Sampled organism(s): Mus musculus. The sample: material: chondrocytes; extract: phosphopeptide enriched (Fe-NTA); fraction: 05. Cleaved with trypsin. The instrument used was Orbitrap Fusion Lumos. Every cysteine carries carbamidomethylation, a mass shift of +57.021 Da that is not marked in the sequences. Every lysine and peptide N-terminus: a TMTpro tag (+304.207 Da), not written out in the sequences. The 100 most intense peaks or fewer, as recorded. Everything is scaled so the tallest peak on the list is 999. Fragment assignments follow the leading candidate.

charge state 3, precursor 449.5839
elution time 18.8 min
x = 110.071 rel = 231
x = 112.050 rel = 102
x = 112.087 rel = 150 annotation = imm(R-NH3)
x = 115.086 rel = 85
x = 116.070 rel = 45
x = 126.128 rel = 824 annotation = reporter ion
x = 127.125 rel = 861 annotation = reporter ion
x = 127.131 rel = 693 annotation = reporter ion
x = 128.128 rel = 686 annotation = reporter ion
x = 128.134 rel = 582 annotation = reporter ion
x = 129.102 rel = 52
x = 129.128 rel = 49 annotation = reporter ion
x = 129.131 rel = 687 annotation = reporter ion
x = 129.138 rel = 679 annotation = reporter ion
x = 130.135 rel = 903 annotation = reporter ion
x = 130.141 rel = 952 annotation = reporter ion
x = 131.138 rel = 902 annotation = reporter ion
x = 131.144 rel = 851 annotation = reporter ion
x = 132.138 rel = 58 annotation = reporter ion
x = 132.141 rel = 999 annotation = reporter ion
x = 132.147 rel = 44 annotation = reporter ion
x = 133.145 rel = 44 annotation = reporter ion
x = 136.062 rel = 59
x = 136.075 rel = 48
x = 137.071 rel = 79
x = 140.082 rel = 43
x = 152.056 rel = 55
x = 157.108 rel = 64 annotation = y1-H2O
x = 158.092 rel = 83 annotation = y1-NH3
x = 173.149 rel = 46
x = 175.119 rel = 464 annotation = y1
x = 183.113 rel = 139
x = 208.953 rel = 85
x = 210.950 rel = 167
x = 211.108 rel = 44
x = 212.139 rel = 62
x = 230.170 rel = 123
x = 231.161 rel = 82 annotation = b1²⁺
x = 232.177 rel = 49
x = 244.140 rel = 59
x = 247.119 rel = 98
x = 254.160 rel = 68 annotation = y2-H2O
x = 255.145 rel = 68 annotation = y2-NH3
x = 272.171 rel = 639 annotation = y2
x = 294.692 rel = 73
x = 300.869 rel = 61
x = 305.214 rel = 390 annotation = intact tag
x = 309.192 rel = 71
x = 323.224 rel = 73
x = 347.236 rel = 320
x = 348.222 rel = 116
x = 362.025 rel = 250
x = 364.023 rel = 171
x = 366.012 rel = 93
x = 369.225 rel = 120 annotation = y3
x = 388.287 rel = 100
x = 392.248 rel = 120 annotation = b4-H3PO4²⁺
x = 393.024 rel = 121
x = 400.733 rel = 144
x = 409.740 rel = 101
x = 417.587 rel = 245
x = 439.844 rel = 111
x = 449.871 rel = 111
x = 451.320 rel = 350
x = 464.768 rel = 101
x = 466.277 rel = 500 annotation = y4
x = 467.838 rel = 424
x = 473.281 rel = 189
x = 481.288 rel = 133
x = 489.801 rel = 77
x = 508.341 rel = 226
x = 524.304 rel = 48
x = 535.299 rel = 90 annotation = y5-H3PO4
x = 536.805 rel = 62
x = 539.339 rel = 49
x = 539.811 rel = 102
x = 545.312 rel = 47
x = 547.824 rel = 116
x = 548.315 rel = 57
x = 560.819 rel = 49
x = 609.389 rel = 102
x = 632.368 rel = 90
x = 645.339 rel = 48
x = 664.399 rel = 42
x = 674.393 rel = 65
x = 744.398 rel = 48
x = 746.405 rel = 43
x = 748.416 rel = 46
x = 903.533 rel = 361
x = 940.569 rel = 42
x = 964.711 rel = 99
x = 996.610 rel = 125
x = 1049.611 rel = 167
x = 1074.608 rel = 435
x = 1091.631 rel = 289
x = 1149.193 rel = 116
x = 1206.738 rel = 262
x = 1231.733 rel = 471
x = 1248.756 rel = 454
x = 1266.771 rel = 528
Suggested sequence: RPRS(ph)PPPR
Reliability: 0.99
Mods: phosphorylation on S4
Mass error: -0.4 ppm
Intensity explained: 57%
Cleavages seen: 5 of 7
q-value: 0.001
Precursor neutral mass: 1345.730 Da